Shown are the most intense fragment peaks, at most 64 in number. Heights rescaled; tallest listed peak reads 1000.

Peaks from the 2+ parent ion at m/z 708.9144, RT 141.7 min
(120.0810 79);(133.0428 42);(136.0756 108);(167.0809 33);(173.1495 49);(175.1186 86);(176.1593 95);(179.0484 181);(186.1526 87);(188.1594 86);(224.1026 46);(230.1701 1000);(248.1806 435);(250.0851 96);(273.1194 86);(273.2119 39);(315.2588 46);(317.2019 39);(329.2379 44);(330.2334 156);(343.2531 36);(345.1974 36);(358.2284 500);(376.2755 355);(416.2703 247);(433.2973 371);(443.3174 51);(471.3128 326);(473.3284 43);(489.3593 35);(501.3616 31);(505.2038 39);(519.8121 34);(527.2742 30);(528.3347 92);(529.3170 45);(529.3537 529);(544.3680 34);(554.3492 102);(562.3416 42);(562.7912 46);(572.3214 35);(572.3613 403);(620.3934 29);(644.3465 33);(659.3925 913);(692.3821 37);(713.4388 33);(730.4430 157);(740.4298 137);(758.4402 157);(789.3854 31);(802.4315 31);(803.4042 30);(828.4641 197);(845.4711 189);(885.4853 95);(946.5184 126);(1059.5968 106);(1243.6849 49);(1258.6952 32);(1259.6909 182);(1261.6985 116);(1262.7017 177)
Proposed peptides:
1. [+229.1629]-QLTWPEGK[+229.1629], probability 99%
Chemical formula: C60[13C]8H107N13[15N]2O17
Monoisotopic mass: 1415.8178 Da
Precursor error: -2.5 ppm
Share of listed intensity explained: 59%
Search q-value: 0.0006
From protein: Dol-P-Man:Man(7)GlcNAc(2)-PP-Dol alpha-1,6-mannosyltransferase (ALG12, Q9BV10)
Species: Homo sapiens
Precursor neutral mass: 1415.814 Da
What each peak is:
ion	m/z
y(1)	376.2755
y(2)	433.2973
y(3)	562.3416
y(4)	659.3925
y(5)	845.4711
y(6)	946.5184
y(7)	1059.5968
b(1)	358.2284
b(2)	471.3128
b(3)	572.3613
b(4)	758.4402
y(2)-NH3	416.2703
b(3)-H2O	554.3492
b(4)-H2O	740.4298
a(1)	330.2334
a(2)	443.3174
a(3)	544.3680
a(4)	730.4430
intact tag	230.1701

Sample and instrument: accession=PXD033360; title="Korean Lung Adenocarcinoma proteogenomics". Source organism: Homo sapiens. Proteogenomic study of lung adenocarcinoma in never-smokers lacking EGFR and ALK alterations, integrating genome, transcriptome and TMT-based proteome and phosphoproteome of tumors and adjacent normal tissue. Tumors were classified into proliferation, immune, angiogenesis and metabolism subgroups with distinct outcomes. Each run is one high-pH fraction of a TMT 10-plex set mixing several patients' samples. Conditions of this sample: material: lung tissue; clinical group: never-smoker lung adenocarcinoma without EGFR or ALK alteration; extract: tryptic peptides, high-pH reversed-phase fraction, global proteome; fraction: 9. For digestion, trypsin was used. Note that the data were acquired on Q Exactive with HCD fragmentation.